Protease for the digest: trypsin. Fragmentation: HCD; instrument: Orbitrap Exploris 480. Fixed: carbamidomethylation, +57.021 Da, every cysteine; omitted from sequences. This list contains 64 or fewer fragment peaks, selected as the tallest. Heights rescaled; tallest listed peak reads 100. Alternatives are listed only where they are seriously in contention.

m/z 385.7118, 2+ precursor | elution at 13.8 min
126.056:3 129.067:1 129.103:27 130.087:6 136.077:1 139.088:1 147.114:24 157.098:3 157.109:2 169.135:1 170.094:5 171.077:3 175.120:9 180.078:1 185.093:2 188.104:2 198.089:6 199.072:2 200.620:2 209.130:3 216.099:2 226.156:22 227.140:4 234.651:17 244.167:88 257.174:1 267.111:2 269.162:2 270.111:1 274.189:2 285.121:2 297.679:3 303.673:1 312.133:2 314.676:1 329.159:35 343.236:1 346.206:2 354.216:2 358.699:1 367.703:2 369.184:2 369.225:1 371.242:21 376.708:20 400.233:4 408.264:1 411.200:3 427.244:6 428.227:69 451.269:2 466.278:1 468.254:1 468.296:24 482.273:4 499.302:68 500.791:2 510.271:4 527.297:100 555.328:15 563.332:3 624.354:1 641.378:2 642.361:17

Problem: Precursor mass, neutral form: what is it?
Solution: 769.409 Da, from (m/z − 1.00728) × 2.

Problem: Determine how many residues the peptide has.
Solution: Its length is 7 residues.

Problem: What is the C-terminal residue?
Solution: R (arginine).

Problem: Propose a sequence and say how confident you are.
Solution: {"QSSPPVR": 0.99}

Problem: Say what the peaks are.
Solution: 468.30 -> y4, 371.24 -> y3, 376.71 -> p-H2O²⁺, 234.65 -> y4²⁺, 642.36 -> y6, 555.33 -> y5, 175.12 -> y1, 198.09 -> b2-H2O, 216.10 -> b2, 274.19 -> y2, 157.11 -> y1-H2O, 188.10 -> a2, 285.12 -> b3-H2O, 269.16 -> y5-H2O²⁺, 451.27 -> y4-NH3, 199.07 -> b2-NH3, 354.22 -> y3-NH3, 624.35 -> y6-H2O

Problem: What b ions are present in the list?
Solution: b2.

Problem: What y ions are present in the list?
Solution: y1, y2, y3, y4, y5 and y6.

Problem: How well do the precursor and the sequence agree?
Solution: With a calculated m/z of 385.7114, the error comes to +1.0 ppm.

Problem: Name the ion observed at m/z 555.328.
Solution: m/z 555.328 is due to y5, that is, the last 5 residues (SPPVR), charge 1+.